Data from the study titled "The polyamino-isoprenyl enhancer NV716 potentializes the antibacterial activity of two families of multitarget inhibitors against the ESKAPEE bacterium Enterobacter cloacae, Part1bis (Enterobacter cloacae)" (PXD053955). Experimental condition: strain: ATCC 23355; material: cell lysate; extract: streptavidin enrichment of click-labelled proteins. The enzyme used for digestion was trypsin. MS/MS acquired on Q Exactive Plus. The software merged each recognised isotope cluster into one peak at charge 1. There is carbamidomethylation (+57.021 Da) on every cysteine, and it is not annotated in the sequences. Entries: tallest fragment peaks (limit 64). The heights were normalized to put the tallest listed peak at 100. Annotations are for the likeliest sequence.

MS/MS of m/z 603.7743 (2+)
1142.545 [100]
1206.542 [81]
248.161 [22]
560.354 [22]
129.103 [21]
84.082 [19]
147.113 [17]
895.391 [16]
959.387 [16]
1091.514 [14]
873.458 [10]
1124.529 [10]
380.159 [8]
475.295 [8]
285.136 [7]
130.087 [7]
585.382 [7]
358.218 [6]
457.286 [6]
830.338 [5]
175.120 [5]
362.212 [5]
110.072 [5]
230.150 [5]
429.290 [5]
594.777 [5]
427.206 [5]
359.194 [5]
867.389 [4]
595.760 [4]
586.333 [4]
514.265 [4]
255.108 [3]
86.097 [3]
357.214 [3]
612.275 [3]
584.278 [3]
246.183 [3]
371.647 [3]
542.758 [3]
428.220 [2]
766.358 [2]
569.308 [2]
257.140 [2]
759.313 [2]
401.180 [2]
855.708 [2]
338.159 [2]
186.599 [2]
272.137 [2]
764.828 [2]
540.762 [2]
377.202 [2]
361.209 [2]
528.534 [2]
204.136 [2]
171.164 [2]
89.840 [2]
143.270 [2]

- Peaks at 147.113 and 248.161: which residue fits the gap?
  The spacing of 101.048 matches threonine (T), whose residue mass is 101.048.

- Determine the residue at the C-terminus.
  Lysine, written K.

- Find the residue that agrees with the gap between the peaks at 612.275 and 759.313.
  They sit 147.038 apart, and that matches methionine (M) with oxidation (residue mass 147.035).

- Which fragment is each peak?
  147.113 y1 +K, 248.161 y2 +T, 377.202 y3 +E, 1091.514 y9, 272.137 b2 +DR, 401.180 b3 +E, 612.275 b5 +PN, 759.313 b6 +M(+15.99), 380.159 b6^2, 830.338 b7 +A, 959.387 b8 +E, 129.103 y1-H2O, 130.087 y1-NH3, 230.150 y2-H2O, 359.194 y3-H2O, 255.108 b2-NH3, 371.647 b6-NH3^2, 895.391 b8-CH4SO, 584.278 a5, 594.777 precursor-H2O^2, 1206.542 precursor, 84.082 imm. K-NH3

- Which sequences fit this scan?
  DREPNM(+15.99)AETK
Match confidence: 99%

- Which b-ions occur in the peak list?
  b2, b3, b5, b6, b7 and b8.

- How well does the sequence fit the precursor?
  Compared with the calculated m/z (603.7746), the error amounts to -0.5 ppm.

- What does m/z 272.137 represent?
  m/z 272.137 is b2: the first 2 residues (DR), charge 1+.